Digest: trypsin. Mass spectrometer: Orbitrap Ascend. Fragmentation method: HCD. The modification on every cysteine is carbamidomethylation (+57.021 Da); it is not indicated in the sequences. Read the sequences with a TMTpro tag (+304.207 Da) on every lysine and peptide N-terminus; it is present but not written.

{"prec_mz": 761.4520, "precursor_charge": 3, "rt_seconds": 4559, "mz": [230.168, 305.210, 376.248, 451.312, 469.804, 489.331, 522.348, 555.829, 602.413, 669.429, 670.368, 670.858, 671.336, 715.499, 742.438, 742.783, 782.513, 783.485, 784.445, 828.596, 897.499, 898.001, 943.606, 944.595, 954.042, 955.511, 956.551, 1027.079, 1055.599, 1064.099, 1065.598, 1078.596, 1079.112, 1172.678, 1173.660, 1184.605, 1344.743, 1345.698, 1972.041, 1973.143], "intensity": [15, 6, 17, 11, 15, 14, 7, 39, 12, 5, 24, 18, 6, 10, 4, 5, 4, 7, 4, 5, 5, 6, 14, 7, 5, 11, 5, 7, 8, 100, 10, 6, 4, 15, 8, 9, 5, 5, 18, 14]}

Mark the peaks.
{"451.312": "y1+", "522.348": "y2+", "669.429": "y3+", "782.513": "y4+", "469.804": "y5++", "555.829": "y7++", "670.368": "y9++", "897.499": "y13++", "954.042": "y14++", "376.248": "b1+", "489.331": "b2+", "602.413": "b3+", "715.499": "b4+", "943.606": "b6+", "1172.678": "b8+", "1344.743": "b10+", "305.210": "cleaved tag", "898.001": "y13++ 13C"}

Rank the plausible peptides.
AILILDNDGDRLFAK
Confidence in the match: 0.90

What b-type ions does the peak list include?
b1, b2, b3, b4, b6, b8 and b10.